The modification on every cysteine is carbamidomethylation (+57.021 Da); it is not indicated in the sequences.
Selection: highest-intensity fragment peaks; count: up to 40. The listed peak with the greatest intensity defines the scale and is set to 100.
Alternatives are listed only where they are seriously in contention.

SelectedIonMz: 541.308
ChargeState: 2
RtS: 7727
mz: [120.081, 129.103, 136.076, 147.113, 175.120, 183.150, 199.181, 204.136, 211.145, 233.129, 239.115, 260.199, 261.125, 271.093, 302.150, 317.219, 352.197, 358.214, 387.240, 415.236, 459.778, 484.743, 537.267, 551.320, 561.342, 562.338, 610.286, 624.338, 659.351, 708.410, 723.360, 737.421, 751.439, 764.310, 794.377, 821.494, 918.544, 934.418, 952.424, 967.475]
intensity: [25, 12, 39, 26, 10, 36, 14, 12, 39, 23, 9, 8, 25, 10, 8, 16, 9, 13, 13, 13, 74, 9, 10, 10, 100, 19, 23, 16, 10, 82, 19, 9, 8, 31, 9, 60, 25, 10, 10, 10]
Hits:
1. YPLFPGFIK (0.99)
PTMs: none
Molecular formula: C57H80N10O11
Calculated mass: 1080.6008 Da
Share of listed intensity explained: 67%
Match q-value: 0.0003
From protein: Lon protease homolog, mitochondrial (lonp-1, O44952)
Species: Caenorhabditis elegans
Fragment assignments: immonium F = 120.081, y1-18 = 129.103, immonium Y = 136.076, y1 = 147.113, internal PL-28 = 183.150, internal PL = 211.145, a2 = 233.129, y2 = 260.199, b2 = 261.125, internal FPG = 302.150, internal PLF = 358.214, internal LFPG = 415.236, y8^2+ = 459.778, y5 = 561.342, y6 = 708.410, y7 = 821.494, y8 = 918.544

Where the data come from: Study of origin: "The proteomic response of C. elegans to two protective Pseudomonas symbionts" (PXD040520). The analysed material came from Caenorhabditis elegans. Digestion enzyme: trypsin. Fragmentation by HCD; spectra measured on Orbitrap Fusion Lumos.